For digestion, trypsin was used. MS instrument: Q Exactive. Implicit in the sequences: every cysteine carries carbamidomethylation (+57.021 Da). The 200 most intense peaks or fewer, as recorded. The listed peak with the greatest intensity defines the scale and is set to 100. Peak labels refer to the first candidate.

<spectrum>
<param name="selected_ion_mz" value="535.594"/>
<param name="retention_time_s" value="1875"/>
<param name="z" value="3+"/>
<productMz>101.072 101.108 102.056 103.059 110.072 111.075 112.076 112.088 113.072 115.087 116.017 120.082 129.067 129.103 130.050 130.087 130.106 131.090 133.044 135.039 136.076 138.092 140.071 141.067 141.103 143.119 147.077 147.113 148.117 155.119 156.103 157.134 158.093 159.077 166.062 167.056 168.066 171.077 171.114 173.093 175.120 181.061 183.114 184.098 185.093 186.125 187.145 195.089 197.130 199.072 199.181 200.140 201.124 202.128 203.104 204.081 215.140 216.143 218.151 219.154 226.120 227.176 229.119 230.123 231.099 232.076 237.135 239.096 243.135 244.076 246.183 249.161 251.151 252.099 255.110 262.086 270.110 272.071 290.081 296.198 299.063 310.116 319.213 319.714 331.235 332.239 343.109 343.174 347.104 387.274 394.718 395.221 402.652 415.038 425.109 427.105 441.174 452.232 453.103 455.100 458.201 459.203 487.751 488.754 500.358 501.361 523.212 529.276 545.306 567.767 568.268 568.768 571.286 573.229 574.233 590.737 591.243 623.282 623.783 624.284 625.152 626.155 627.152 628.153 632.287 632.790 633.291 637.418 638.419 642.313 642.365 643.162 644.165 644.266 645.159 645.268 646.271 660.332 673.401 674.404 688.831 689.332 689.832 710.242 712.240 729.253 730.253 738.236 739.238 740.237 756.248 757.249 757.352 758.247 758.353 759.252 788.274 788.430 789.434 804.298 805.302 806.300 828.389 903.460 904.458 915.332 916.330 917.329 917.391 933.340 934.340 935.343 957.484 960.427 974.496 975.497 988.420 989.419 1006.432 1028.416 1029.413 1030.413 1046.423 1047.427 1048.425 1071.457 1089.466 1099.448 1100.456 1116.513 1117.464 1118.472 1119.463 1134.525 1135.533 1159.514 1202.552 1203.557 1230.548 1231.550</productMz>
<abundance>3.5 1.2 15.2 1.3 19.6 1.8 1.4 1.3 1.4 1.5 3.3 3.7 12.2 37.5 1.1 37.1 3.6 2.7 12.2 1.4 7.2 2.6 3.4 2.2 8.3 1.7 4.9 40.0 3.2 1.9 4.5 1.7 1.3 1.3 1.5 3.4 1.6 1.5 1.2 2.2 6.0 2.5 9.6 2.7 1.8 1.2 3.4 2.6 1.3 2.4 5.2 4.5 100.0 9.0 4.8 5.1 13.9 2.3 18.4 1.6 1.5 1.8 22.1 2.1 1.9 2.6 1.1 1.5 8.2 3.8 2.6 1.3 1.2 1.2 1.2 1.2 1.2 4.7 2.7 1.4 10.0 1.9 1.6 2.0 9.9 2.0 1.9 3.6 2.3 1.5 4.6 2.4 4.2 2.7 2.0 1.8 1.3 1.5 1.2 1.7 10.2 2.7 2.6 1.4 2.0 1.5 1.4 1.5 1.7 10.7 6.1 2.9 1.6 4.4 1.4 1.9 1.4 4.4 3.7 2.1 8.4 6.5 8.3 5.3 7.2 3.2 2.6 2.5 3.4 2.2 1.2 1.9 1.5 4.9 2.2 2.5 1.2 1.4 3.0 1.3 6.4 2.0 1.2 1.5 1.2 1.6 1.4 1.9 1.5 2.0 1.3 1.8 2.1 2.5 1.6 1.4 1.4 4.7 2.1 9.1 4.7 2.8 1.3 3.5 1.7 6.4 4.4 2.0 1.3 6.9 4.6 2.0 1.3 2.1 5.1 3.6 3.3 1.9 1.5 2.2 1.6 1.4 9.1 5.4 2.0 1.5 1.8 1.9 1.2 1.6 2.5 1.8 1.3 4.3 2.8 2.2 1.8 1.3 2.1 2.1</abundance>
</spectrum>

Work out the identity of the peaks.
147.113 y1 +K, 218.151 y2 +A, 331.235 y3 +L, 673.401 y6 +RAD, 788.430 y7 +D, 394.718 y7(2+), 903.460 y8 +D, 452.232 y8(2+), 974.496 y9 +A, 487.751 y9(2+), 1134.525 y10 +C, 567.767 y10(2+), 632.287 y11(2+) +E, 688.831 y12(2+) +L, 229.119 b2 +DL, 1159.514 b10, 129.103 y1-H2O, 130.087 y1-NH3, 200.140 y2-H2O, 1116.513 y10-H2O, 623.282 y11-H2O(2+), 201.124 a2, 199.181 LL-CO internal, 204.081 CA-CO internal, 215.140 LE-CO internal, 227.176 LL internal, 232.076 CA internal, 243.135 LE internal, 262.086 EC-CO internal, 272.071 EC-H2O internal, 290.081 EC internal, 343.174 DRA internal, 347.104 CAD internal, 458.201 ADDR internal, 101.108 K immonium, 102.056 E immonium, 112.088 R-NH3 immonium, 133.044 C(cam) immonium, 103.059 E immonium iso1, 130.106 y1-H2O iso1, 131.090 y1-NH3 iso1, 148.117 y1 iso1, 202.128 a2 iso1, 216.143 LE-CO internal iso1, 219.154 y2 iso1, 230.123 b2 iso1, 332.239 y3 iso1, 395.221 y7(2+) iso1, 459.203 ADDR internal iso1, 568.268 y10(2+) iso1, 568.768 y10(2+) iso2, 623.783 y11-H2O(2+) iso1, 624.284 y11-H2O(2+) iso2, 632.790 y11(2+) iso1, 633.291 y11(2+) iso2, 674.404 y6 iso1, 689.332 y12(2+) iso1, 689.832 y12(2+) iso2, 789.434 y7 iso1, 904.458 y8 iso1, 975.497 y9 iso1, 1135.533 y10 iso1

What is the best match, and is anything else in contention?
DLLECADDRADLAK [99%]

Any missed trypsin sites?
1: after R9.

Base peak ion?
The peak at m/z 201.124 is the ion a2, which here means the first 2 residues (DL), charge 1+, minus CO.

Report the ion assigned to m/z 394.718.
m/z 394.718: y7(2+), the last 7 residues (DRADLAK), charge 2+.